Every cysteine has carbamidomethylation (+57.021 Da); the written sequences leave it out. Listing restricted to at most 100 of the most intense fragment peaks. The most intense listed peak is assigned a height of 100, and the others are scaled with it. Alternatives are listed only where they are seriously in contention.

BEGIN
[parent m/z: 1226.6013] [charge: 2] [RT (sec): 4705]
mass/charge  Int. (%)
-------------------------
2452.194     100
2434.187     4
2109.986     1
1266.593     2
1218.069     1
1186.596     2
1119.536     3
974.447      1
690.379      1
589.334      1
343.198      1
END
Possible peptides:
1. TIQTDTNEAVISMEQTTSEVVR (confidence 0.90)
Modified residues: none
Chemical formula: C100H170N28O41S
Mass error: +3.3 ppm
Cleavages seen: 6 of 21
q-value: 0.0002
Residues whose order the peaks leave open: T1-I2, T4-A9, V10-I11, S12-T16, S18-R22
Explained peaks:
2452.194	precursor
1119.536	y20^2
1186.596	b11
1266.593	y11
2109.986	y19
690.379	y6
974.447	b9
589.334	y5
1218.069	precursor-NH3^2
343.198	b3

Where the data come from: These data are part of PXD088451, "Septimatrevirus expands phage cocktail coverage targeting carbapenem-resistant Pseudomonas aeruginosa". The protease used was trypsin. The mass spectrometer used for acquisition was timsTOF HT.